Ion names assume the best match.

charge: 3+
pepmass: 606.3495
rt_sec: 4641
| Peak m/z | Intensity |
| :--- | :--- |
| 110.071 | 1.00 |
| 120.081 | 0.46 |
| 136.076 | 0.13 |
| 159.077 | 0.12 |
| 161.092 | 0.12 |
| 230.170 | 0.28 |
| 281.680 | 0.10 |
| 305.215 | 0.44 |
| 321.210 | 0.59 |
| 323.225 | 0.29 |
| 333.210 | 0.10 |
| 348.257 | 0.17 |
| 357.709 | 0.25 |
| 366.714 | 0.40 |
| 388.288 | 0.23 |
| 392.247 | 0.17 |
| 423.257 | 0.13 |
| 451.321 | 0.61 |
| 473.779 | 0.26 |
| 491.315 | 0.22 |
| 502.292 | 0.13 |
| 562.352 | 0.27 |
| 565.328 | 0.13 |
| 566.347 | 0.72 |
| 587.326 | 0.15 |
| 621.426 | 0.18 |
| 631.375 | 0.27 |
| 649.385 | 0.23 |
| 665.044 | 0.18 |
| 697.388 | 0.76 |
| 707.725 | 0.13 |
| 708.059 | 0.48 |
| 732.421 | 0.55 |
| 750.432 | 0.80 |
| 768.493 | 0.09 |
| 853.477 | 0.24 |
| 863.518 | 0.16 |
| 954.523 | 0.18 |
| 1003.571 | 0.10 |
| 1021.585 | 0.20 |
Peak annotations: int. AS (159.08); intact tag (305.22); b1 (392.25); y1 (451.32); b2 (491.32); b3 (562.35); y2 (566.35); b4-H2O (631.38); b4 (649.39); y3 (697.39); b5-H2O (732.42); b5 (750.43); y5 (853.48); b6 (863.52); y6 (954.52); b8-H2O (1003.57); b8 (1021.59)
Peptide call: [+304.2071]-SVASTITGVMDK[+304.2071]
Estimated probability: 99%
Mods: a TMTpro tag on the N-terminus and a TMTpro tag on K12
Elemental formula: C66[13C]14H139N15[15N]4O25S
Mass error: +0.3 ppm
Bonds covered: 11 of 11
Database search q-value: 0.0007
Protein: Perilipin-2 (PLIN2, Q99541)
Position in protein: 129-140
Termini: one end was not made by the enzyme
Order not shown by the fragments: none

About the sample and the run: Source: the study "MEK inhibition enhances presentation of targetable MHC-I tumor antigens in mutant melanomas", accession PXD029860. Biological source: Homo sapiens. The sample: strain: SK-MEL-28; material: melanoma cells. The digest was prepared with trypsin. MS2 spectra: HCD, acquired on Orbitrap Exploris 480.